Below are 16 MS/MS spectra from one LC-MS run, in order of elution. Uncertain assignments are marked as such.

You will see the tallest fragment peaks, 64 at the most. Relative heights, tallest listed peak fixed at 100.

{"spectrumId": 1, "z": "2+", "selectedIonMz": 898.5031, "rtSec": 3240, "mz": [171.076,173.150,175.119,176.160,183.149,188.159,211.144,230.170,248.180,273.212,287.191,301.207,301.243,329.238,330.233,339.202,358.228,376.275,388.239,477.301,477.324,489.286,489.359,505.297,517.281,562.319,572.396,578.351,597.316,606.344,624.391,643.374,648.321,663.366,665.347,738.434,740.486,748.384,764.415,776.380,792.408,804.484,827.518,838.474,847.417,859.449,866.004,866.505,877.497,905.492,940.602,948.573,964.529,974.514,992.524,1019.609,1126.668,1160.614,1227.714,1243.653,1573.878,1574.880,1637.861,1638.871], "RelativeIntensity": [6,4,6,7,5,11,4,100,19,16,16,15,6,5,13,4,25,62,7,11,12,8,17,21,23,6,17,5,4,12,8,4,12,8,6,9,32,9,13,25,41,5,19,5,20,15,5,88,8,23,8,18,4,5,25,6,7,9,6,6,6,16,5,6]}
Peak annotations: y1 (376.28) | y2 (477.32) | y3 (624.39) | y4 (738.43) | y6 (948.57) | y7 (1019.61) | b1 (301.21) | b2 (388.24) | b3 (517.28) | b4 (648.32) | b5 (776.38) | b6 (847.42) | a1 (273.21) | a3 (489.29) | a5 (748.38) | cleaved tag (230.17)
Ranking: {"(tmt)-ASEMQAPINFTK(tmt) as its M+1 isotope": 0.90}
Explained intensity: 37%
From protein: Glycerol-3-phosphate dehydrogenase (Gpdm, A0A4Y1XTC0)
Residues: 611-622

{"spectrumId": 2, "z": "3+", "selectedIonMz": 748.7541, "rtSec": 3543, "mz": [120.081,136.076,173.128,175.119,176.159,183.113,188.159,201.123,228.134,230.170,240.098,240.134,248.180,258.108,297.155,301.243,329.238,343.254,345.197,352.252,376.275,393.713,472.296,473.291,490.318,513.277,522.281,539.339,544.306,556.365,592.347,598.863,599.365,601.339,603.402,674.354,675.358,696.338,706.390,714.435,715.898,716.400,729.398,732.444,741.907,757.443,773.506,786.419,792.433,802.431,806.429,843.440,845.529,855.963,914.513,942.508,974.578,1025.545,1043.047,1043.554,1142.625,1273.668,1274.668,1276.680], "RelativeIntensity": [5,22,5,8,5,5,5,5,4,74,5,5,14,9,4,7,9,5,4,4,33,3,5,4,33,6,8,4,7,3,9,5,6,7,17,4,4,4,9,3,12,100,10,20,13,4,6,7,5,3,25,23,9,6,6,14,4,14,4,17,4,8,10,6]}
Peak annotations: y1 (376.28) | y2 (490.32) | y3 (603.40) | y4 (732.44) | y5 (845.53) | y6 (974.58) | b1 (343.25) | b2 (472.30) | b3 (601.34) | b4 (729.40) | b5 (786.42) | b6 (843.44) | b7 (942.51) | b8 (1043.55) | b9 (1142.63) | y2-NH3 (473.29) | y4-H2O (714.44) | y8-H2O++ (592.35) | b8-H2O (1025.55) | a7 (914.51) | cleaved tag (230.17)
Ranking: {"(tmt)-LEEQGGVTVQQ(deam)IEINK(tmt)": 0.80, "(tmt)-LEEQGGVTVQ(deam)QIEINK(tmt)": 0.20}
The site of the modification is ambiguous.
From protein: Paramyosin (A0A286QYA2)
Residues: 72-87

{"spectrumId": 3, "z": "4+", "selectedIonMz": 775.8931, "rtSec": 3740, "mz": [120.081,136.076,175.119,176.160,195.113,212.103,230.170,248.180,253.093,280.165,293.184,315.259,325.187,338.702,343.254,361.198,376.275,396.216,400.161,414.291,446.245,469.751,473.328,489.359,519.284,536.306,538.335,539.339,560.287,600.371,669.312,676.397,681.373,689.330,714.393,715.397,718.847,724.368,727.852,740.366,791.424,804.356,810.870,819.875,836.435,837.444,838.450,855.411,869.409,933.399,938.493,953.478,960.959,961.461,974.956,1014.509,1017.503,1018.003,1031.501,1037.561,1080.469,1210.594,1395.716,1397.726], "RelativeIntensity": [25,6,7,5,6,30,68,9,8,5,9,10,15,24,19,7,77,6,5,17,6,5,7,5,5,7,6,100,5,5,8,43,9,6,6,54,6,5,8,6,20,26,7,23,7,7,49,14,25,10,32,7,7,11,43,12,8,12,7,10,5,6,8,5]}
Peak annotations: y1 (376.28) | y2 (539.34) | y3 (676.40) | y3++ (338.70) | y4 (791.42) | y4++ (396.22) | y5 (938.49) | y5++ (469.75) | y6 (1037.56) | y6++ (519.28) | y9++ (681.37) | b2 (446.25) | b3 (560.29) | b4 (689.33) | b5 (804.36) | b6 (933.40) | b7 (1080.47) | b9++ (669.31) | b10++ (718.85) | b12++ (819.88) | b13++ (869.41) | b15++ (974.96) | b16++ (1031.50) | b12-H2O++ (810.87) | internal-PN (212.10) | internal-DH (253.09) | internal-PNI (325.19) | internal-FDH (400.16) | imm(F) (120.08) | imm(Y) (136.08) | cleaved tag (230.17)
Ranking: {"(tmt)-SENEDEFTRVN(deam)SVPNIVFDHYK(tmt) as its M+2 isotope": 0.90}
Explained intensity: 65%
From protein: Hemocyanin type 1 (A0A7R6RYX0)
Residues: 3171-3192

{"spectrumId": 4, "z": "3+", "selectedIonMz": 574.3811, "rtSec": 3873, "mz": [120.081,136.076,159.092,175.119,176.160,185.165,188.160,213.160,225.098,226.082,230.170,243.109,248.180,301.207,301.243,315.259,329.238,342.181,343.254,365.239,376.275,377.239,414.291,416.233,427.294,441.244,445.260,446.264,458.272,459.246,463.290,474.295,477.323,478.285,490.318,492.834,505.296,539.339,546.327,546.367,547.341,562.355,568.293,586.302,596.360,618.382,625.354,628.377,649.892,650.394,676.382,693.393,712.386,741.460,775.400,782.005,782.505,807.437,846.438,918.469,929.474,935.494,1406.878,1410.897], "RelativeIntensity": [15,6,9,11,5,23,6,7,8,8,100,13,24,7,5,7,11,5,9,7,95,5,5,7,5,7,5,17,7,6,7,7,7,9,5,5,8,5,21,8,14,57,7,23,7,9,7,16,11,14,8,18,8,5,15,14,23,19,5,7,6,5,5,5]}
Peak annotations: y1 (376.28) | b1 (301.21) | b3 (505.30) | b4 (618.38) | imm(F) (120.08) | cleaved tag (230.17)
Ranking: {"(tmt)-AGFLLSGIK(tmt)K(tmt)": 0.50}

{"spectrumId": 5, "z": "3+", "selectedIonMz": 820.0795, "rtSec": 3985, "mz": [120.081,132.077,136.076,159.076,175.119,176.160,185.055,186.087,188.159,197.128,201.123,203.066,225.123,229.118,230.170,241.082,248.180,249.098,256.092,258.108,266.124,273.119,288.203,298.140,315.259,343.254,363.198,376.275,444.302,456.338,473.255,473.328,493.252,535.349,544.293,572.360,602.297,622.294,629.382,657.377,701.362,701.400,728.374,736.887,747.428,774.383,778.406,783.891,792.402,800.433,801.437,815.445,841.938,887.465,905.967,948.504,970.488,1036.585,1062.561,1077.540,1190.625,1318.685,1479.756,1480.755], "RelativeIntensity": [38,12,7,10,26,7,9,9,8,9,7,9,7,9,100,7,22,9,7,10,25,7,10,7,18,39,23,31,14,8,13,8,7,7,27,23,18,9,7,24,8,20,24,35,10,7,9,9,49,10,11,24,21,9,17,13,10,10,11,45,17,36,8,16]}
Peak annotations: b1 (343.25) | b2 (444.30) | b3 (572.36) | b4 (701.40) | b5 (815.45) | b7 (1077.54) | b8 (1190.63) | b9 (1318.69) | b10++ (728.37) | b11++ (792.40) | b12++ (841.94) | b13++ (905.97) | b14++ (970.49) | y2-H2O (186.09) | y3-H2O (273.12) | b11-NH3++ (783.89) | a1 (315.26) | internal-QHQV (493.25) | imm(F) (120.08) | cleaved tag (230.17)
Ranking: {"(tmt)-LTQENFDLQHQVQELDSAN": 0.90}
Explained intensity: 49%
From protein: Paramyosin (A0A286QYA2)
Residues: 202-220

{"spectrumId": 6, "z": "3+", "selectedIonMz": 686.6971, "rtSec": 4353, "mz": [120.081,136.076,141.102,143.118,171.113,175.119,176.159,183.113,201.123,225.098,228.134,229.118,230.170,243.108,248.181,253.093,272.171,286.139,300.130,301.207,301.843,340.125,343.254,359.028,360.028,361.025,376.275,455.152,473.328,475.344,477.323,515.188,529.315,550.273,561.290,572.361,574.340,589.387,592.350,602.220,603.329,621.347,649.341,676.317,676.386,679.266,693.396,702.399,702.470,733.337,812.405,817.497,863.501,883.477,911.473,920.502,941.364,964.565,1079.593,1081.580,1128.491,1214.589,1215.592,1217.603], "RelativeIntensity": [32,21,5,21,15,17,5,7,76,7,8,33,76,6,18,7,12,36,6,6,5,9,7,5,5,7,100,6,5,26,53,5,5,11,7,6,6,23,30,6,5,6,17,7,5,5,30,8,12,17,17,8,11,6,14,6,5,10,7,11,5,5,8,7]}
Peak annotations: y1 (376.28) | y2 (475.34) | y3 (589.39) | y4 (702.47) | y5 (817.50) | y6 (964.57) | y7 (1079.59) | b2 (229.12) | b3 (286.14) | y3-NH3 (572.36) | a2 (201.12) | internal-DSH (340.13) | internal-DSHD (455.15) | internal-HDFD (515.19) | imm(F) (120.08) | cleaved tag (230.17)
Ranking: {"DLGLQLDSHDFDLNVK(tmt)": 0.99}
Explained intensity: 48%
From protein: Hemocyanin type 2 (A0A7R6MNQ8)
Residues: 1592-1607

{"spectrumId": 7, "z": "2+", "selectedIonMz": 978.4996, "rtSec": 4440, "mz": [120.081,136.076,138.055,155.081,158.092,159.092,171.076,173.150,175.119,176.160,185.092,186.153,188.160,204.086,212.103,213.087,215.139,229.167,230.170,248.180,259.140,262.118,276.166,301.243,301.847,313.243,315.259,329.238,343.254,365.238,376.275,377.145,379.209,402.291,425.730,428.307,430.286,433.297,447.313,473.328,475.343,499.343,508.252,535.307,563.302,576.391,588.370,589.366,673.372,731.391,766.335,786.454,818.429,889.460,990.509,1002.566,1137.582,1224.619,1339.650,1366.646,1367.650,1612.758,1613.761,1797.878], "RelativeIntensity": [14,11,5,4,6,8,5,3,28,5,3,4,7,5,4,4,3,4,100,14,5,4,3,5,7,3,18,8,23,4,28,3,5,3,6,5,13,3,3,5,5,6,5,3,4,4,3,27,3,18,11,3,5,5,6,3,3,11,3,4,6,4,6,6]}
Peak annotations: y1 (175.12) | y2 (276.17) | y5 (589.37) | y11 (1224.62) | y12 (1339.65) | y14 (1612.76) | b1 (343.25) | b2 (430.29) | b4 (731.39) | b5 (818.43) | b6 (889.46) | b7 (990.51) | b8 (1137.58) | b10 (1366.65) | y1-NH3 (158.09) | y2-NH3 (259.14) | a1 (315.26) | a2 (402.29) | a3 (588.37) | internal-FND (377.15) | imm(F) (120.08) | imm(W) (159.09) | cleaved tag (230.17) | b10 isotope (1367.65) | y14 isotope (1613.76)
Ranking: {"(tmt)-LSWDSATFNDVTITR as its M+1 isotope": 0.90}
Explained intensity: 60%
From protein: Acetylcholine binding protein 1 (B5KGU8)
Residues: 83-97

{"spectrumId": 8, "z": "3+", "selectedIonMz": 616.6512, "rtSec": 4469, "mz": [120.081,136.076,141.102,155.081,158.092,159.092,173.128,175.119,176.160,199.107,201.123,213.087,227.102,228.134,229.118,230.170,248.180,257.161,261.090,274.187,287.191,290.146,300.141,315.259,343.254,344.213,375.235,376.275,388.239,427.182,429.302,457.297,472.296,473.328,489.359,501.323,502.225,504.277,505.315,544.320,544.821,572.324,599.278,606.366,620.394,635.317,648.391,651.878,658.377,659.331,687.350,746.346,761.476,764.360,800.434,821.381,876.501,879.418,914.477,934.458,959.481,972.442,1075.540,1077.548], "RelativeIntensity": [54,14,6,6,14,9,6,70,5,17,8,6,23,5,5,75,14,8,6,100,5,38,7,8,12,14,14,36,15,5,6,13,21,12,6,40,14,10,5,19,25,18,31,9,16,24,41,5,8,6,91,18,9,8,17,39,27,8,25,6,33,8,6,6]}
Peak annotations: y1 (175.12) | y3 (375.24) | y4 (504.28) | y5 (635.32) | y6 (764.36) | y7 (821.38) | y8 (934.46) | b1 (344.21) | b2 (457.30) | b3 (572.32) | b4 (687.35) | b5 (800.43) | b6 (914.48) | y1-NH3 (158.09) | y6-H2O (746.35) | a2 (429.30) | cleaved tag (230.17)
Ranking: {"(tmt)-NLN(deam)DLNLGEMESLR": 0.99}
Explained intensity: 37%
From protein: Hemocyanin type 1 (A0A7R6RYX0)
Residues: 1278-1291

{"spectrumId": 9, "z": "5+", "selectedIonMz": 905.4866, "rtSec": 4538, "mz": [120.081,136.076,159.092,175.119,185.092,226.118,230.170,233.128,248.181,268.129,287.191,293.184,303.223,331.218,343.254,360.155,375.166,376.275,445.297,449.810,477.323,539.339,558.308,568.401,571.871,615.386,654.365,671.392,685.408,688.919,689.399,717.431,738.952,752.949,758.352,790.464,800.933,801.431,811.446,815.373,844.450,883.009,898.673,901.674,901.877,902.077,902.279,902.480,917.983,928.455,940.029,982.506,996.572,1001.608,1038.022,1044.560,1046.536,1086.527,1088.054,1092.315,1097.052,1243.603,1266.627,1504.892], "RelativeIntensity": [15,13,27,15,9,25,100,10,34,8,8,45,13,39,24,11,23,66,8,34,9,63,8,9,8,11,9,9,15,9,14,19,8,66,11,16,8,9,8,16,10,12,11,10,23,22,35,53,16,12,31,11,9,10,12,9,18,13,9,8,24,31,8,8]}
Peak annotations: y1 (376.28) | y2 (539.34) | y3 (654.37) | y4 (801.43) | y5 (902.48) | y8 (1243.60) | y9++ (800.93) | y10++ (844.45) | y11++ (917.98) | y12++ (982.51) | y13++ (1046.54) | y14++ (1097.05) | b1 (331.22) | b4++ (449.81) | b6++ (571.87) | b7++ (615.39) | b8++ (688.92) | b9++ (717.43) | b10 (1504.89) | b10++ (752.95) | b12++ (883.01) | b13++ (940.03) | b14++ (996.57) | y13-NH3++ (1038.02) | y14-H2O++ (1088.05) | a1 (303.22) | prec-H2O^5 (901.67) | prec-NH3^5 (901.88) | internal-GAP (226.12) | internal-PYN (375.17) | internal-SK(tmt) (445.30) | internal-PLK(tmt) (568.40) | internal-SK(tmt)PE (671.39) | imm(F) (120.08) | imm(Y) (136.08) | cleaved tag (230.17) | prec-NH3^5 isotope (902.08) | prec-NH3^5 2nd isotope (902.28)
Ranking: {"(tmt)-TPLK(tmt)PFSFGAPYNLNSHTQEFSK(tmt)PEDTFDYK(tmt) as its M+1 isotope": 0.80, "(tmt)-TPLK(tmt)PFSFGAPYNLN(deam)SHTQEFSK(tmt)PEDTFDYK(tmt)": 0.10}
The extra dalton could be deamidation or an isotope peak.
From protein: Hemocyanin type 1 (A0A7R6RYX0)
Residues: 1930-1960

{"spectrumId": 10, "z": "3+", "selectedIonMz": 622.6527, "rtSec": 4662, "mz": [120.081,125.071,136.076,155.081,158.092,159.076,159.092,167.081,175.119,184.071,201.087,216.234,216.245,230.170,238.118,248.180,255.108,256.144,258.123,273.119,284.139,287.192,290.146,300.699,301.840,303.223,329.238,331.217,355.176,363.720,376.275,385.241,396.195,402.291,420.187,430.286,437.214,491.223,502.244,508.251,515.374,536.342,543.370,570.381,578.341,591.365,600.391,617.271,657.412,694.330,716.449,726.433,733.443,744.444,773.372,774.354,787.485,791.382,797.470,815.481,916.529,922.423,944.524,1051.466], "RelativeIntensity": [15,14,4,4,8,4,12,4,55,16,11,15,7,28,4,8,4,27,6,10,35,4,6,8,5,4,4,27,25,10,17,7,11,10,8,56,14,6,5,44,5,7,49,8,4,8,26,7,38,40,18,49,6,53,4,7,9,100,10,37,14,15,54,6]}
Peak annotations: y1 (175.12) | y2 (290.15) | y3 (437.21) | y4 (508.25) | y5 (694.33) | y6 (791.38) | y6++ (396.20) | y7 (922.42) | y8 (1051.47) | b1 (331.22) | b2 (430.29) | b3 (543.37) | b4 (600.39) | b5 (657.41) | b6 (744.44) | b7 (815.48) | b8 (944.52) | y1-NH3 (158.09) | y2-NH3 (273.12) | y3-NH3 (420.19) | y4-NH3 (491.22) | y6-H2O (773.37) | y6-NH3 (774.35) | b6-H2O (726.43) | b7-H2O (797.47) | a1 (303.22) | a2 (402.29) | a3 (515.37) | a6 (716.45) | a7 (787.49) | a8 (916.53) | internal-SA (159.08) | internal-AE (201.09) | internal-PW-CO (256.14) | internal-WA (258.12) | internal-PW (284.14) | internal-PWA (355.18) | internal-PWAF (502.24) | internal-PWAFD (617.27) | imm(F) (120.08) | imm(W) (159.09) | cleaved tag (230.17)
Ranking: {"(tmt)-TVLGGSAEMPWAFDR": 0.99}
Explained intensity: 85%
From protein: Hemocyanin type 1 (A0A7R6RYX0)
Residues: 2025-2039

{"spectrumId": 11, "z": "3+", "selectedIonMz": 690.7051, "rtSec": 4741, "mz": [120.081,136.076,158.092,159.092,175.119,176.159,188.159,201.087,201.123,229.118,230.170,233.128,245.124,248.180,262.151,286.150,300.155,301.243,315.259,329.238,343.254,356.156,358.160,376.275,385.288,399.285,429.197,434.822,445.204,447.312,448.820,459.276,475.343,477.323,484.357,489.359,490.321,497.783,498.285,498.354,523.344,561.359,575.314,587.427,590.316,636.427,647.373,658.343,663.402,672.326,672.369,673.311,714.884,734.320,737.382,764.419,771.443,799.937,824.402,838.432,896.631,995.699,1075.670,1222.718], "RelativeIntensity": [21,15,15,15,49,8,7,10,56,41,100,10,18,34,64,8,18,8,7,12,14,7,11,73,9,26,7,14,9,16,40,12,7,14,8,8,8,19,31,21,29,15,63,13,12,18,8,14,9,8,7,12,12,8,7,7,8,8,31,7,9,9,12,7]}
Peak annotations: y1 (175.12) | y5 (575.31) | b5 (771.44) | y1-NH3 (158.09) | cleaved tag (230.17)
Ranking: {"(tmt)-DLELAVISHESAEASLR as its M+1 isotope": 0.15, "(tmt)-GFGRGGFGVSNGTDGVK(tmt)": 0.10}
The evidence is split between these peptides.

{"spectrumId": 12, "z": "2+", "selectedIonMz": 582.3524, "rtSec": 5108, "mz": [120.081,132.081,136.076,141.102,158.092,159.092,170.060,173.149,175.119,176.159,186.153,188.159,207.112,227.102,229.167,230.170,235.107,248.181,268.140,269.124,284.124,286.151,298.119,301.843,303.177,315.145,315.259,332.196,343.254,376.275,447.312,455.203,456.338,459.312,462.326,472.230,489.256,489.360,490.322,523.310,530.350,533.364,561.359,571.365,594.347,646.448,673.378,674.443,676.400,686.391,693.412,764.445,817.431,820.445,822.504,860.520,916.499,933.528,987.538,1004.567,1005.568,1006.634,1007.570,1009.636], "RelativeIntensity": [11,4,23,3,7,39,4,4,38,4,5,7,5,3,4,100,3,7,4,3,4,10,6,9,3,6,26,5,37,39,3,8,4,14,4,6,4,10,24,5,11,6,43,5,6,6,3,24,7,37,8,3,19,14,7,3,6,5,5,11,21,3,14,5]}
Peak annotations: y1 (175.12) | y2 (303.18) | y3 (489.26) | y5 (673.38) | y6 (820.45) | b1 (343.25) | b2 (490.32) | b3 (561.36) | b4 (674.44) | b5 (860.52) | y1-NH3 (158.09) | y2-NH3 (286.15) | y3-NH3 (472.23) | a1 (315.26) | a2 (462.33) | a3 (533.36) | a4 (646.45) | internal-FAI (332.20) | imm(F) (120.08) | imm(W) (159.09) | cleaved tag (230.17)
Ranking: {"(tmt)-IFAIWQR as its M+1 isotope": 0.99}
Explained intensity: 53%
From protein: Hemocyanin type 1 (A0A7R6RYX0)
Residues: 233-239

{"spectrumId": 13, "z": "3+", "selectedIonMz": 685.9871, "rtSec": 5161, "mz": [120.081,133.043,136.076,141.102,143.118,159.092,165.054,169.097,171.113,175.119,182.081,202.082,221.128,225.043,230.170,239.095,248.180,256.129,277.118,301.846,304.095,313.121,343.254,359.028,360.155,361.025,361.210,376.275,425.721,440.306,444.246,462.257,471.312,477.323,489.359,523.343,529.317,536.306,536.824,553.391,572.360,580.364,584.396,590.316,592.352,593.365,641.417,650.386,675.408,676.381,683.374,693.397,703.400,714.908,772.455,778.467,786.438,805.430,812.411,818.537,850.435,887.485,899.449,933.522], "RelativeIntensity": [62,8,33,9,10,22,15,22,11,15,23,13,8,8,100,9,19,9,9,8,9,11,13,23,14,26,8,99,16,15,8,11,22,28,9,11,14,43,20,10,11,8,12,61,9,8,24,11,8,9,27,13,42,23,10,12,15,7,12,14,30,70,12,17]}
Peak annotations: y1 (182.08) | y2 (313.12) | b1 (361.21) | b2 (462.26) | b3 (590.32) | b4 (703.40) | b5 (850.44) | b2-H2O (444.25) | b5-CH4SO (786.44) | a4 (675.41) | internal-SPA (256.13) | imm(F) (120.08) | imm(Y) (136.08) | cleaved tag (230.17)
Ranking: {"(tmt)-MTQIM(ox)FETFNSPAMY": 0.99}
Explained intensity: 33%
From protein: Actin (Q6U1K1)
Residues: 120-134

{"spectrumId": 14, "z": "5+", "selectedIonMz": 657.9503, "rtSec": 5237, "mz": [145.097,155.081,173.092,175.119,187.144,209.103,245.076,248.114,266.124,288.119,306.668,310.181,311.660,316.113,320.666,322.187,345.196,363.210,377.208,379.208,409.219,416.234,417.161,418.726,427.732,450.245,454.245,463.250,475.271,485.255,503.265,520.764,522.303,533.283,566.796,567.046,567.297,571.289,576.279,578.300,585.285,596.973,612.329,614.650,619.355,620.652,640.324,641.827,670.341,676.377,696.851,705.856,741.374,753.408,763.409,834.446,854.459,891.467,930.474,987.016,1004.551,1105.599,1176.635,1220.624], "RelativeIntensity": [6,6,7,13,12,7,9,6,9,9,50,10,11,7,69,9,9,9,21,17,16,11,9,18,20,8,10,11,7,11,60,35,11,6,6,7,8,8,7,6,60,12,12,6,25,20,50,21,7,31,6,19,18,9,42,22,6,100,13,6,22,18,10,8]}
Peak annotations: y1 (175.12) | y2 (322.19) | y3 (409.22) | y4 (522.30) | y5 (619.36) | y5++ (310.18) | y6 (676.38) | y7 (763.41) | y8 (834.45) | y9 (891.47) | y10 (1004.55) | b1 (345.20) | b2 (416.23) | b3 (503.27) | b4 (640.32) | b4++ (320.67) | b5 (753.41) | b5++ (377.21) | b6 (854.46) | b6++ (427.73) | b7++ (463.25) | b8++ (520.76) | b9++ (585.29) | b10++ (641.83) | b11++ (705.86) | b12++ (741.37) | b15+++ (596.97) | b16++ (930.47) | b16+++ (620.65) | b17++ (987.02) | b3-H2O (485.26) | b4-H2O++ (311.66) | b6-H2O++ (418.73) | b7-H2O++ (454.25) | b9-H2O++ (576.28) | b11-H2O++ (696.85) | a3 (475.27) | a4 (612.33) | internal-TA-CO (145.10) | internal-GP (155.08) | internal-TA (173.09) | internal-HA (209.10) | internal-DE (245.08) | internal-HGA (266.12) | internal-TAD (288.12) | internal-ADE (316.11) | internal-ALHG (379.21) | internal-TADE (417.16) | internal-QALH (450.25)
Ranking: {"(tmt)-DASHLTADEIQALHGALHAVIGASGPLSFR as its M+2 isotope": 0.90}
Explained intensity: 85%
From protein: Hemocyanin type 1 (A0A7R6RYX0)
Residues: 24-53

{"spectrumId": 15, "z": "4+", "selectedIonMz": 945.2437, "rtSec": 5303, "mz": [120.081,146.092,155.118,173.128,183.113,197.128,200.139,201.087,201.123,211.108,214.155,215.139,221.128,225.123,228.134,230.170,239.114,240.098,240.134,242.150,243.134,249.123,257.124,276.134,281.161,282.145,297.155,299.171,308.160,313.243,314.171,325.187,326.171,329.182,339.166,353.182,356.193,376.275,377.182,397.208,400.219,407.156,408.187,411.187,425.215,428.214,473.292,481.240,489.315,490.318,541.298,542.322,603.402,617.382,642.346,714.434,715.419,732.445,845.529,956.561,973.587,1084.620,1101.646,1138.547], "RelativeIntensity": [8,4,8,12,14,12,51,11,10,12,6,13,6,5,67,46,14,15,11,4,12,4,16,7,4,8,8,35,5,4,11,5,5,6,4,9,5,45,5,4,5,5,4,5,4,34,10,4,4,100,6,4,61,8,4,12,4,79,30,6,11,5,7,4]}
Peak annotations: y1 (376.28) | y2 (490.32) | y3 (603.40) | y4 (732.45) | y5 (845.53) | y6 (973.59) | y7 (1101.65) | b2 (228.13) | b3 (299.17) | b4 (428.21) | b5 (541.30) | b6 (642.35) | y2-NH3 (473.29) | y4-H2O (714.43) | y4-NH3 (715.42) | y6-NH3 (956.56) | y7-NH3 (1084.62) | y7-H2O++ (542.32) | b2-NH3 (211.11) | b3-H2O (281.16) | b3-NH3 (282.15) | b4-NH3 (411.19) | a2 (200.14) | a4 (400.22) | internal-VT-CO (173.13) | internal-VT-H2O (183.11) | internal-IT-H2O (197.13) | internal-AE (201.09) | internal-VT (201.12) | internal-QI-CO (214.16) | internal-IT (215.14) | internal-TF-CO (221.13) | internal-EI-H2O (225.12) | internal-QI (242.15) | internal-EI (243.13) | internal-TF (249.12) | internal-QQ (257.12) | internal-FQ (276.13) | internal-LAE (314.17) | internal-TVQ (329.18) | internal-VQQ (356.19) | internal-TFQ (377.18) | internal-QYD (407.16) | imm(F) (120.08) | cleaved tag (230.17)
Ranking: {"NLAEITFQYDQVADRLEEQGGVTVQQIEINK(tmt)": 0.90}
Explained intensity: 87%
From protein: Paramyosin (A0A286QYA2)
Residues: 57-87

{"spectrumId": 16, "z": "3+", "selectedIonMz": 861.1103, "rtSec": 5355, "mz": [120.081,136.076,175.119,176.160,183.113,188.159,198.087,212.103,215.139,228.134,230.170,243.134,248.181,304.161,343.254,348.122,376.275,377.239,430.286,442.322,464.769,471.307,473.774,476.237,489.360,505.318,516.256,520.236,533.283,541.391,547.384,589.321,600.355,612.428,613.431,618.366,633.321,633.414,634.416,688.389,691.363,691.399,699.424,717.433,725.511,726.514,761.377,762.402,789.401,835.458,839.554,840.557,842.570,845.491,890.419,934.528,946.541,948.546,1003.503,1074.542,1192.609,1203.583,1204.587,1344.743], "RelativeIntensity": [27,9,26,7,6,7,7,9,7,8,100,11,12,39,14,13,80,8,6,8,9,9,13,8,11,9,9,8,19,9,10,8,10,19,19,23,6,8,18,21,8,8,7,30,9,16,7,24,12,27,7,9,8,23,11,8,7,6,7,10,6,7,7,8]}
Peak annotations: y1 (175.12) | y2 (304.16) | y4 (520.24) | y5 (633.32) | y6 (761.38) | y7 (890.42) | y8 (1003.50) | y9 (1074.54) | y10 (1203.58) | b2 (430.29) | b4 (618.37) | b5 (717.43) | b6 (845.49) | b7 (946.54) | b9 (1192.61) | b4-H2O (600.36) | b5-H2O (699.42) | internal-TMD (348.12) | cleaved tag (230.17) | y10 isotope (1204.59)
Ranking: {"(tmt)-SLSTVQTMDAIEALEQITDER as its M+2 isotope": 0.98}
Explained intensity: 38%

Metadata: The origin of the sample is Haliotis discus hannai. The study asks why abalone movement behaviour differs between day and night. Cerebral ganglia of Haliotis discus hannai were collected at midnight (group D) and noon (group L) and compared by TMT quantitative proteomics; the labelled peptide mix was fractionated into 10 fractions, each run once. Sample conditions: run type: fraction series; material: cerebral ganglion; time of day: 00:00 (group D) and 12:00 (group L) mixed in TMT set. Enzyme used for proteolysis: trypsin. Instrument: LTQ FT, HCD.